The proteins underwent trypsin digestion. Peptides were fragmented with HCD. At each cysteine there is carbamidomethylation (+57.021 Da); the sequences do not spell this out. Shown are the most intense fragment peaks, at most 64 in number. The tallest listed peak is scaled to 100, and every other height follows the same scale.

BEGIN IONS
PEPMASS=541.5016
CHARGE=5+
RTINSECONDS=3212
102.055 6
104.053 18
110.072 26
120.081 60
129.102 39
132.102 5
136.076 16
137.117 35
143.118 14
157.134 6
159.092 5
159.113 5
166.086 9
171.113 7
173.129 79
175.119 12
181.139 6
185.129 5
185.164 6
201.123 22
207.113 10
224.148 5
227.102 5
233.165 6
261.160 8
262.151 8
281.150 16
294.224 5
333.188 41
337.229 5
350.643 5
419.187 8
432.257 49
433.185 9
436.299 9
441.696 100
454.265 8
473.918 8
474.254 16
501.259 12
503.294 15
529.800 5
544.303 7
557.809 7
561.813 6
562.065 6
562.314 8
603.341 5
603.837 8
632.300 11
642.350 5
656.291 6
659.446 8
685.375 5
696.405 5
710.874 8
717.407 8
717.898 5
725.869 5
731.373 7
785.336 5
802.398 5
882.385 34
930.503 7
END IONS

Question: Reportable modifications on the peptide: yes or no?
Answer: Modifications to report: none.

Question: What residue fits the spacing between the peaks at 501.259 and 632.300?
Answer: Delta = 131.041; match: methionine (M) (residue mass 131.040).

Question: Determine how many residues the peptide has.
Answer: 24 residues in total.

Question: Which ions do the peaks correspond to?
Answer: 175.119 (y1); 262.151 (y2); 333.188 (y3); 432.257 (y4); 503.294 (y5); 501.259 (b4); 632.300 (b5); 731.373 (b6); 930.503 (b8); 529.800 (b9++); 603.341 (b10++); 685.375 (b18+++); 104.053 (imm(M)); 110.072 (imm(H)); 120.081 (imm(F))

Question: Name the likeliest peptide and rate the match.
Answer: {"NRVMMVAKKFLDAGHKLNFAVASR": "very strong, 99%"}

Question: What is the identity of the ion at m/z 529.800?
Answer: The signal at m/z 529.800 is annotated b9++: the first 9 residues (NRVMMVAKK), charge 2+.

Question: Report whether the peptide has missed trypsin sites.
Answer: 4, on the C-terminal side of R2, K8, K9 and K16.